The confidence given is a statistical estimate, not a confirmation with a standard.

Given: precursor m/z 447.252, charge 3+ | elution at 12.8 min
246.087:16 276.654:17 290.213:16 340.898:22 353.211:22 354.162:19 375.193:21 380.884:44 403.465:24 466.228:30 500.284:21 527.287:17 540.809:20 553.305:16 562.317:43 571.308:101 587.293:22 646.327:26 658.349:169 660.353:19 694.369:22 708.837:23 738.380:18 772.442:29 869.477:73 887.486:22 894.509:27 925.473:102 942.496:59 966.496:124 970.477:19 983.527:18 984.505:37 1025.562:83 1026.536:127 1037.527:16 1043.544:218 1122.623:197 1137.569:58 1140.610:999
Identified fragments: 658.35 is y6 | 942.50 is y9 | 1043.54 is y10 | 1140.61 is y11 | 925.47 is y9-NH3 | 1025.56 is y10-H2O | 1026.54 is y10-NH3 | 1122.62 is y11-H2O
Ranking:
* AKPTGARPSALDR 90%
Molecular formula: C56H98N20O18; Calculated monoisotopic mass: 1338.7368 Da; Explained intensity: 66%; Cleavages seen: 4 of 12; Protein match: WD repeat-containing protein 46 (WDR46, O15213); Species: Homo sapiens; Precursor neutral mass: 1338.734 Da; Order not shown by the fragments: A1-K2, G5-R7, P8-R13

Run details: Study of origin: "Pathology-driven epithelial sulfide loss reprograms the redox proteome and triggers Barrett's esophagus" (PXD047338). Derived from Homo sapiens. Biopsies lysed in HEN buffer with NBF-Cl; persulfidated proteins enriched (dimedone-based switch) or total proteome after methanol/chloroform precipitation; trypsin digestion, HLB desalting; nanoLC C18 gradient, timsTOF Pro 2 PASEF DDA; PEAKS Online. Proteolysis was carried out with trypsin. What were the spectra measured on? timsTOF Pro 2.